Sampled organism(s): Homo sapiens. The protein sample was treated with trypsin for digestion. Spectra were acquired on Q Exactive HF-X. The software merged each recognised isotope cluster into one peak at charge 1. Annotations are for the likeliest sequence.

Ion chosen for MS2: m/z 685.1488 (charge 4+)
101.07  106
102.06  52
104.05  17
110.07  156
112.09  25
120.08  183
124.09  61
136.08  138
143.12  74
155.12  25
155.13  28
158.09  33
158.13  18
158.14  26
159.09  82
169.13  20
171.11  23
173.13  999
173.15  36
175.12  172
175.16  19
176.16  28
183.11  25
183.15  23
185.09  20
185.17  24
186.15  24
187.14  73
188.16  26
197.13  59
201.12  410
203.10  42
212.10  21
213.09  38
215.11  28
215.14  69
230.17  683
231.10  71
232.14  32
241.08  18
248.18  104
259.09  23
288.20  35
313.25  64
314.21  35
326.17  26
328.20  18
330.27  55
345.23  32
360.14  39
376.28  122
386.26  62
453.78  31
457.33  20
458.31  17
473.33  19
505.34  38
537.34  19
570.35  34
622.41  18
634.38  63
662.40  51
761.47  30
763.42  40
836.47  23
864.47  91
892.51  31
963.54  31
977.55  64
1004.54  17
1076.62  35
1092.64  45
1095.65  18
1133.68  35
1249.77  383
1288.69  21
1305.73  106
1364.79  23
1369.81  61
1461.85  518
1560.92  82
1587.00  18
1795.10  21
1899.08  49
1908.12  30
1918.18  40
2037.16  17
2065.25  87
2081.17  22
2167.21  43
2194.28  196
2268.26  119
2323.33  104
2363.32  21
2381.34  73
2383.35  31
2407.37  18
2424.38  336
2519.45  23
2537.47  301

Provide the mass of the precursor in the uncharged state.
2736.566 Da, found by subtracting 1.00728 from the m/z and multiplying the difference by 4.

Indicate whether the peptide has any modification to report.
Yes, the following: a TMT 6/10/11-plex tag on K8 and a TMT 6/10/11-plex tag on K12.

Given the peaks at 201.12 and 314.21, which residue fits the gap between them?
The gap comes to 113.09. The residue that fits is leucine or isoleucine (L/I), residue mass 113.08.

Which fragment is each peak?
[(102.06, "imm(E)"), (104.05, "imm(M)"), (112.09, "imm(R-17)"), (120.08, "imm(F)"), (143.12, "int(IG-28)"), (158.09, "y_1-17"), (169.13, "int(VP-28)"), (171.11, "int(IG)"), (173.13, "a_2"), (175.12, "y_1"), (183.11, "b_2-18"), (185.09, "int(PD-28)"), (187.14, "int(IT-28)"), (197.13, "int(VP)"), (201.12, "b_2"), (203.10, "int(TE-28)"), (213.09, "int(PD)"), (215.11, "y_2-17"), (215.14, "int(IT)"), (230.17, "tag ion"), (231.10, "int(TE)"), (232.14, "y_2"), (241.08, "int(EE-18)"), (259.09, "int(EE)"), (314.21, "b_3"), (328.20, "y_3-17"), (345.23, "y_3"), (360.14, "int(TEE)"), (457.33, "int(K[+229.1629]V)"), (458.31, "y_4"), (505.34, "int(FK[+229.1629])"), (570.35, "int(PDK[+229.1629])"), (634.38, "int(EFK[+229.1629])"), (662.40, "y_6"), (761.47, "y_7"), (763.42, "int(EEFK[+229.1629])"), (892.51, "y_8"), (1249.77, "y_9"), (1364.79, "y_10"), (1461.85, "y_11"), (1560.92, "y_12"), (1918.18, "y_13"), (2065.25, "y_14"), (2194.28, "y_15"), (2323.33, "y_16"), (2407.37, "y_17-17"), (2424.38, "y_17"), (2519.45, "y_18-18"), (2537.47, "y_18")]

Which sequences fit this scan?
1) TVITEEFK[+229.1629]VPDK[+229.1629]MVGFIIGR	99%

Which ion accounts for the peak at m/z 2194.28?
m/z 2194.28 is y_15: the last 15 residues (EFKVPDKMVGFIIGR), charge 1+.

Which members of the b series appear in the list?
b2 and b3.

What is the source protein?
Far upstream element-binding protein 3 (FUBP3, Q96I24), residues 76 to 95.

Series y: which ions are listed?
y1, y2, y3, y4, y6, y7, y8, y9, y10, y11, y12, y13, y14, y15, y16, y17 and y18.